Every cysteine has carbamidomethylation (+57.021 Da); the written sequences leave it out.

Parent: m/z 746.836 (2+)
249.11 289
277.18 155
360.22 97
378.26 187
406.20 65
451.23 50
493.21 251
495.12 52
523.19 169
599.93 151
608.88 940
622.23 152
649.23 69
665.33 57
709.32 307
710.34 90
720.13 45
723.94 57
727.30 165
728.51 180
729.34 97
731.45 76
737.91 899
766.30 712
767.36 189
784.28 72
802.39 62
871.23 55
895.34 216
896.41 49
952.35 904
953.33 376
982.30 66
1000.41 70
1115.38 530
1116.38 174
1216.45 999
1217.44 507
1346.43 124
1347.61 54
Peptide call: YITYGEGSDTCVK [99%]
Modifications: only the fixed ones
Share of listed intensity explained: 89%
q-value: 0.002
Residues whose order the peaks leave open: D9-T10, C11-V12
Identified fragments: 406.20 (y3+ +CVK), 622.23 (y5+ +DT), 709.32 (y6+ +S), 766.30 (y7+ +G), 895.34 (y8+ +E), 952.35 (y9+ +G), 1115.38 (y10+ +Y), 1216.45 (y11+ +T), 608.88 (y11++), 665.33 (y12++ +I), 277.18 (b2+ +YI), 378.26 (b3+ +T), 727.30 (b6+ +YGE), 784.28 (b7+ +G), 871.23 (b8+ +S), 1346.43 (b12+), 599.93 (y11-H2O++), 360.22 (b3-H2O+), 523.19 (b4-H2O+), 249.11 (a2+), 737.91 (parent-H2O++), 710.34 (y6+ 13C), 767.36 (y7+ 13C), 896.41 (y8+ 13C), 953.33 (y9+ 13C), 1116.38 (y10+ 13C), 1217.44 (y11+ 13C), 1347.61 (b12+ 13C)

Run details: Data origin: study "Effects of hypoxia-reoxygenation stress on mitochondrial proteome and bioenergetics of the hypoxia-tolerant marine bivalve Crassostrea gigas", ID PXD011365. The sample under study is from Magallana gigas. Recorded for this sample: material: gill mitochondria; extract: phosphoprotein-enriched mitochondrial proteins. Proteins were proteolysed with trypsin. Tandem mass spectra were obtained by CID. MS2 resolution: low (0.5 m/z tolerance).